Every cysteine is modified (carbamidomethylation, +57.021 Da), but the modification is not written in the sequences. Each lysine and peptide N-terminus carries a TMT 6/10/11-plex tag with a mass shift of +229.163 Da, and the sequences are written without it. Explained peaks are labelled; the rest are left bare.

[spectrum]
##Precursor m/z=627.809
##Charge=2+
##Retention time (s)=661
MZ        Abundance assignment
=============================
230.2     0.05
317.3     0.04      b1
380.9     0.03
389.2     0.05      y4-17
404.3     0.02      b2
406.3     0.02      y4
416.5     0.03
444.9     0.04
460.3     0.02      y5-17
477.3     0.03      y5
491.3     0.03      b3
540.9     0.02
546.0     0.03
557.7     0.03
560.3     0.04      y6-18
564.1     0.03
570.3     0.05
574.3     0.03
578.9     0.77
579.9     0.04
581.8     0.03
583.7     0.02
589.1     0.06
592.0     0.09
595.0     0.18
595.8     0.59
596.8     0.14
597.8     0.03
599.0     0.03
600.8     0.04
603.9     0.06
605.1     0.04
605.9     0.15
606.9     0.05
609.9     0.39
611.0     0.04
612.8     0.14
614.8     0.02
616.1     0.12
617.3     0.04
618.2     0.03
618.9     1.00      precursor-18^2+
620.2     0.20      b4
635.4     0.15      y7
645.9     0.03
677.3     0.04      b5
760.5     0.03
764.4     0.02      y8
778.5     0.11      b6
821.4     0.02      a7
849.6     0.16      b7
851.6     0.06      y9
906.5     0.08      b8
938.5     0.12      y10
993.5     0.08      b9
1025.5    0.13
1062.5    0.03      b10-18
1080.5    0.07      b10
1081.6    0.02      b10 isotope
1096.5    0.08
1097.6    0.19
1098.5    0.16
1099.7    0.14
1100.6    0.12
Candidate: SSSEGTAGSSR (confidence 99%)
Molecular formula: C45[13C]4H84N15[15N]O22; Calculated monoisotopic mass: 1253.6051 Da; Matched intensity: 36%; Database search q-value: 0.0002; Protein: Serine-rich coiled-coil domain-containing protein 1 (CCSER1, Q9C0I3); Species: Homo sapiens; Observed mass: 1253.603 Da

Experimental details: Sample species: Homo sapiens. Proteolytic enzyme: trypsin. Fragmentation: CID; instrument: Orbitrap Fusion Lumos. MS2 resolution: low (0.5 m/z tolerance).